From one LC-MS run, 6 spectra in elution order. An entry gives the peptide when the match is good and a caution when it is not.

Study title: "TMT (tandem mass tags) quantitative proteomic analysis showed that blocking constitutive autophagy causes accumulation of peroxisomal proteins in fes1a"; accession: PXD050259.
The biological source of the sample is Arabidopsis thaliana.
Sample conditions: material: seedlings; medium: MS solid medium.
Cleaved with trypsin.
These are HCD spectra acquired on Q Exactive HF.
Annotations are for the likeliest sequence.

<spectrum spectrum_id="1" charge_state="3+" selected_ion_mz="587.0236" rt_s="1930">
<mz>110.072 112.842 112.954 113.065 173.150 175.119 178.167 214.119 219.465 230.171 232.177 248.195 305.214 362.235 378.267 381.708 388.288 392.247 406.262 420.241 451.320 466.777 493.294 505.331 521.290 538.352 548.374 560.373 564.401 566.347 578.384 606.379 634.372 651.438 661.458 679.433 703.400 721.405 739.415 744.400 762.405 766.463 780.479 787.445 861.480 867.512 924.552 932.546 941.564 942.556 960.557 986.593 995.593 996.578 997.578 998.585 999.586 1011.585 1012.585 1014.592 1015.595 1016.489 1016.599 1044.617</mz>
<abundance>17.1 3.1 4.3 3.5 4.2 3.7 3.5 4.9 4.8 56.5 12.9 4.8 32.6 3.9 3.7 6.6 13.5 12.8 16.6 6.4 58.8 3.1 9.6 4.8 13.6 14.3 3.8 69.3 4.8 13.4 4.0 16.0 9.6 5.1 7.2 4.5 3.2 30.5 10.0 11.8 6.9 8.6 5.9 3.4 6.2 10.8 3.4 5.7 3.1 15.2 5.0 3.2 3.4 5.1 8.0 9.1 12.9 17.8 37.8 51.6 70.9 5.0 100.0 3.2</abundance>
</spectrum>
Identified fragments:
y1 451.32
y2 564.40
y3 661.46
b4 762.41
b4^2 381.71
b5 861.48
b6 960.56
b4-18 744.40
a6 932.55
H immonium 110.07
whole tag 305.21
Call: [TMTpro]-RGEDVVHPLK[TMTpro] picked at isotope +1
P(correct): 75%
Competing matches: other [25%]

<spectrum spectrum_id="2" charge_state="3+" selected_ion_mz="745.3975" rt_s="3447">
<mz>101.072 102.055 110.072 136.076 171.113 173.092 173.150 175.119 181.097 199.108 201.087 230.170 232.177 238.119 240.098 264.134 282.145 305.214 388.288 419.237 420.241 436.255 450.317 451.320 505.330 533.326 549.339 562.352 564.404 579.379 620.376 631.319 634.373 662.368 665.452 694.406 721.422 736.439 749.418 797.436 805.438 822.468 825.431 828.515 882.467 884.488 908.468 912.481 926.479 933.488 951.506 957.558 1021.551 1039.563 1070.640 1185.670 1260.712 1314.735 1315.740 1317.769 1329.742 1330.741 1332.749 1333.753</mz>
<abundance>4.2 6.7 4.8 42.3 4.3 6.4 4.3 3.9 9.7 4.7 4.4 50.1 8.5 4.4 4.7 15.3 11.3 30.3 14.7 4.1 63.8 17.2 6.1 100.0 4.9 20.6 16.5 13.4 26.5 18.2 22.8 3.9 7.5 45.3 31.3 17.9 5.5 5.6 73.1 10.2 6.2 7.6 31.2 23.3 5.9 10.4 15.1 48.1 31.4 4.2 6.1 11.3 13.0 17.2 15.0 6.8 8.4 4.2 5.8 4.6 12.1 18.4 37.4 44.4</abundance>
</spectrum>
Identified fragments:
y1 451.32
y2 579.38
y3 694.41
y4 822.47
y5 951.51
b1 436.26
b2 549.34
b3 620.38
b4 749.42
b5 912.48
y2-17 562.35
y4-17 805.44
y5-18 933.49
a4 721.42
a5 884.49
Q immonium 101.07
E immonium 102.06
Y immonium 136.08
whole tag 305.21
Call: [TMTpro]-MLAEYPTTAEQDQK[TMTpro] picked at isotope +1
P(correct): 99%
Competing matches: none
Mods: a TMTpro tag on the N-terminus and a TMTpro tag on K14
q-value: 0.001

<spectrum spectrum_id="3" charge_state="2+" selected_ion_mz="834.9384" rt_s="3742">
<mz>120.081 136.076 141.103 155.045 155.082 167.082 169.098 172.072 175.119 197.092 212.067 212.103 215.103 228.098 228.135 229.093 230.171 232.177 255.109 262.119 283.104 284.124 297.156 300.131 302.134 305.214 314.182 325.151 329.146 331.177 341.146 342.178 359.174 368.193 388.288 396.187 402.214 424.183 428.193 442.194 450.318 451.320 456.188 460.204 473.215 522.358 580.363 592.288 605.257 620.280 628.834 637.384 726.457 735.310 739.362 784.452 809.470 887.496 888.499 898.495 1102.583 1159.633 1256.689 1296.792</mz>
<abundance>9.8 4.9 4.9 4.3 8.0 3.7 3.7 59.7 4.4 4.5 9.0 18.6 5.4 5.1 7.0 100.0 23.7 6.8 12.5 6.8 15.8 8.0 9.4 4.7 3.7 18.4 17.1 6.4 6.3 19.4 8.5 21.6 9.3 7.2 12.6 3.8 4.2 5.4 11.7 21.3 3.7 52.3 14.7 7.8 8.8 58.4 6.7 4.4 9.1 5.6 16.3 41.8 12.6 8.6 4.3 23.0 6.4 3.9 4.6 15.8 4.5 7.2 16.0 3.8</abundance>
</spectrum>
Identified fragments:
y1 451.32
y2 522.36
y3 637.38
y4 784.45
y5 898.50
y7 1102.58
y9^2 628.83
b2 172.07
b3 229.09
b4 342.18
b2-17 155.05
b3-17 212.07
b4-17 325.15
b5-17 396.19
a4 314.18
int. AP-28 141.10
int. PG 155.08
int. AP 169.10
int. PGG 212.10
int. GGI 228.14
int. FN 262.12
int. PGGF 359.17
int. PGGFN 473.22
int. PGGFNF 620.28
F immonium 120.08
whole tag 305.21
Call: NGGIAPGGFNFDAK[TMTpro]
P(correct): 99%
Competing matches: none
Mods: a TMTpro tag on K14
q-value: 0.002

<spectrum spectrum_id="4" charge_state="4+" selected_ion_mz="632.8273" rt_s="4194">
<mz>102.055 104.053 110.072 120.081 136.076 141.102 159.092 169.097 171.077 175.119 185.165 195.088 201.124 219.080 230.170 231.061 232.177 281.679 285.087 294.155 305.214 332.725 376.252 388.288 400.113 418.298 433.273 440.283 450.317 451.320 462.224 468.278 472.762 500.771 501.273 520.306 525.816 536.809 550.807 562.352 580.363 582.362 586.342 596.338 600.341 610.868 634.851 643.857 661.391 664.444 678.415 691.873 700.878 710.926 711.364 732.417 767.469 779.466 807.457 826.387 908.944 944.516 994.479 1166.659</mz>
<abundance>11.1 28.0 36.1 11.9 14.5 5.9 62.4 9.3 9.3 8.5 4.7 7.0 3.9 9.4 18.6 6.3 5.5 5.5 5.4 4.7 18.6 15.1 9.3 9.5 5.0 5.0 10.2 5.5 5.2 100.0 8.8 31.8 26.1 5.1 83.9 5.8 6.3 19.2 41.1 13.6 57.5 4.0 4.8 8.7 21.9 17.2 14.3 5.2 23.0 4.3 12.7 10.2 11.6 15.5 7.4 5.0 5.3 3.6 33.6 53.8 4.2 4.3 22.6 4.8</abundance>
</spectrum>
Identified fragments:
y1 451.32
y2 580.36
b1 468.28
b3 678.42
b4 807.46
b5 944.52
b5^2 472.76
b6^2 501.27
b7^2 550.81
b8^2 600.34
b9^2 643.86
b10^2 700.88
b13^2 908.94
y2-18 562.35
y2-18^2 281.68
y5-18^2 462.22
b9-18^2 634.85
b10-18^2 691.87
a1 440.28
a4 779.47
int. HG 195.09
int. DD 231.06
int. HGV 294.16
E immonium 102.06
M immonium 104.05
H immonium 110.07
Y immonium 136.08
W immonium 159.09
whole tag 305.21
Call: [TMTpro]-YPIEHGVVSNWDDMEK[TMTpro] picked at isotope +1
P(correct): 99%
Competing matches: none
Mods: a TMTpro tag on the N-terminus and a TMTpro tag on K16
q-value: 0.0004

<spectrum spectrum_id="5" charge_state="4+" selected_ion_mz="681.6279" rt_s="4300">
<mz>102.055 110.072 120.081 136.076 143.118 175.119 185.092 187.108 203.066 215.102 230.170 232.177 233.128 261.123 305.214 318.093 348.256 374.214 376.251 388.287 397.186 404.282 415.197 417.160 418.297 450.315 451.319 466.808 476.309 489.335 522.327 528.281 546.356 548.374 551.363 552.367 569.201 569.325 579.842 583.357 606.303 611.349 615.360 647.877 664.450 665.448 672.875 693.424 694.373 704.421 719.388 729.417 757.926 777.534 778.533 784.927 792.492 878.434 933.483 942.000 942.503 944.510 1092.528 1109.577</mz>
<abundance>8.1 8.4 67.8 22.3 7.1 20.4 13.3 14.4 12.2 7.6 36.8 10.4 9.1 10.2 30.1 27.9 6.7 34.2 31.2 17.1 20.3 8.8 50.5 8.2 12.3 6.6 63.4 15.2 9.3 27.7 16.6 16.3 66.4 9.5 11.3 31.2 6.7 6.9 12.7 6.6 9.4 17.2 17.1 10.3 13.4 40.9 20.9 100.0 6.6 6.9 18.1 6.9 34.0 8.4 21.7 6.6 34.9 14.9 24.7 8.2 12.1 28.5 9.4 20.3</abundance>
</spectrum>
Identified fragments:
y1 451.32
y2 611.35
y3^2 522.33
y4^2 579.84
y5^2 615.36
y6^2 672.88
y7^2 729.42
y8^2 757.93
b1 376.25
b2 489.34
b3 546.36
b4 693.42
b5 792.49
b8 1109.58
a1 348.26
int. VS 187.11
int. SD 203.07
int. DV 215.10
int. SDD 318.09
int. VSDD 417.16
F immonium 120.08
whole tag 305.21
Call: [TMTpro]-AIGFVSDDVGLDADK[TMTpro]C[Carbamidomethyl]K[TMTpro] picked at isotope +1
P(correct): 99%
Competing matches: none
Mods: a TMTpro tag on the N-terminus, a TMTpro tag on K15, carbamidomethylation on C16 and a TMTpro tag on K17
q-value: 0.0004

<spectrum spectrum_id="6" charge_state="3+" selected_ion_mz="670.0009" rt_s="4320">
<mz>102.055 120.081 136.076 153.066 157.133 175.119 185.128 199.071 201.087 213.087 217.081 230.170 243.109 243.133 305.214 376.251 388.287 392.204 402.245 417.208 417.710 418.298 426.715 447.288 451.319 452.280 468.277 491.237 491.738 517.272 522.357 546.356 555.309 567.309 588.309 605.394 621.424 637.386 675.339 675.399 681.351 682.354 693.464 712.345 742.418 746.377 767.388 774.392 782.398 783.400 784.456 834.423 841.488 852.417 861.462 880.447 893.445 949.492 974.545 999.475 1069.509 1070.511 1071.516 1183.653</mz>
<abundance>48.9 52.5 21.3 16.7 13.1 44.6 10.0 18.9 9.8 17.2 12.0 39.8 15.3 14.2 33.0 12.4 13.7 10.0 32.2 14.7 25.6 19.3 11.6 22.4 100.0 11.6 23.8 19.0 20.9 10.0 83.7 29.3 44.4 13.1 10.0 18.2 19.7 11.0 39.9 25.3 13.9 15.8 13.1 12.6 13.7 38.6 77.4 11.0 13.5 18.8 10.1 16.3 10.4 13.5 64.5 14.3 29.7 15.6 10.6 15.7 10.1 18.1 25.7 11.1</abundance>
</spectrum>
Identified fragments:
y1 175.12
y3 402.25
y4 517.27
y5 588.31
y6 675.34
y7 746.38
y8 893.45
b1 468.28
b2 555.31
b4 767.39
b6-18 949.49
F immonium 120.08
Y immonium 136.08
whole tag 305.21
Call: [TMTpro]-YSPDLSM[Oxidation]FASADLNR picked at isotope +1
P(correct): 99%
Competing matches: none
Mods: a TMTpro tag on the N-terminus and oxidation on M7
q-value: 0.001